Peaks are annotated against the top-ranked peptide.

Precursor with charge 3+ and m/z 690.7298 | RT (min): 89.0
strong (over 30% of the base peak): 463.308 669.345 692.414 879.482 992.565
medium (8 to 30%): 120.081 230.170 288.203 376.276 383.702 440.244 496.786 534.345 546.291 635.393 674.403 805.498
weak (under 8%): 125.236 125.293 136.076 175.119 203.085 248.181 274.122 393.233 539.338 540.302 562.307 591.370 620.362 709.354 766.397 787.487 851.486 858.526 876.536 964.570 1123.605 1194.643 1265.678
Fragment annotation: 879.482: b(5), 992.565: b(6), 692.414: y(5), 463.308: y(2), 669.345: b(3), 376.276: y(1), 230.170: cleaved tag, 534.345: y(3), 120.081: imm F, 635.393: y(4), 674.403: y(5)-H2O, 805.498: y(6), 1123.605: b(7), 766.397: b(4), 851.486: a(5), 136.076: imm Y, 203.085: int. MA, 1194.643: b(8), 1265.678: b(9), 540.302: b(2), 876.536: y(7), 393.233: b(1), 964.570: a(6), 274.122: int. MAA, 787.487: y(6)-H2O, 858.526: y(7)-H2O
Candidate: [TMT6plex]-YFEPLIMAAIGTASK[TMT6plex]
Match probability: 0.99
Other candidates: none
Modifications: a TMT 6/10/11-plex tag on the N-terminus and a TMT 6/10/11-plex tag on K15
Chemical formula: C91[13C]8H158N18[15N]2O25S
Calculated mass: 2069.1637 Da
Error: +1.9 ppm
Intensity explained: 80%
Bond coverage: 14 of 14
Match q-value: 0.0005
Precursor neutral mass: 2069.168 Da

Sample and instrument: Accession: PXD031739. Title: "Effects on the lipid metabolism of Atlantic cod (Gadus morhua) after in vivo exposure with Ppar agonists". Organism(s): Gadus morhua. The sample: material: liver. Digestion of the proteins employed trypsin. Instrument and fragmentation method: Q Exactive, HCD.